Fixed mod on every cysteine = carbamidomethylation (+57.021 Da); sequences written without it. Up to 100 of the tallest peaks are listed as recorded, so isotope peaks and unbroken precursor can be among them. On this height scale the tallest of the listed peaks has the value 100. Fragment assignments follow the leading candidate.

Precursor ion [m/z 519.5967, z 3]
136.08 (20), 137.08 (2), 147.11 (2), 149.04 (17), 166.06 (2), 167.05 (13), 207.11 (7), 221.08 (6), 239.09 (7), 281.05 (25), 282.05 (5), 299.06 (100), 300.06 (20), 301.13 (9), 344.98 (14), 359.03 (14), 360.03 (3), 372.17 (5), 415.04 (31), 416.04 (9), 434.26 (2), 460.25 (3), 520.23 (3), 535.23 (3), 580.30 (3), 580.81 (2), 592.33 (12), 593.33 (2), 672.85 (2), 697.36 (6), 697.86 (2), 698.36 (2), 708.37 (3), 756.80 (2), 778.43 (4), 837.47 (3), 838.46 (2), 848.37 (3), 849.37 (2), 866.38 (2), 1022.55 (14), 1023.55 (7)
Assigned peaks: y_1 +K 147.11, y_4 +SSI 434.26, y_6 +SA 592.33, y_8 +SV 778.43, y_10 +PF 1022.55, y_11++ +H 580.30, y_13++ +AY 697.36, b_4 535.23, b_7 +PFS 866.38, b_7-H2O 848.37, a_2 207.11, int. AYH 372.17, Y immonium 136.08, Y immonium 13C 137.08, y_11++ 13C 580.81, y_6 13C 593.33, y_13++ 13C 697.86, y_13++ 13C2 698.36, b_7-H2O 13C 849.37, y_10 13C 1023.55
Plausible peptides:
1) YAYHPFSVSASSIK, 0.99
Calculated mass: 1555.7671 Da
Precursor mass error: +0.8 ppm
Intensity explained: 26%
Bonds covered: 8 of 13
Precursor neutral mass: 1555.768 Da

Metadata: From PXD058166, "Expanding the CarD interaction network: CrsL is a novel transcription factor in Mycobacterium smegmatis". This one is from Mycolicibacterium smegmatis. The sample: material: cells; genotype: wild type (untagged); time: stationary phase (24 h); medium: Middlebrook 7H9 with 0.2% glycerol and 0.05% Tween 80; extract: anti-FLAG immunoprecipitation eluate. Cleavage enzyme: trypsin. Peptides were fragmented with HCD and the spectra were recorded on Orbitrap Fusion Lumos.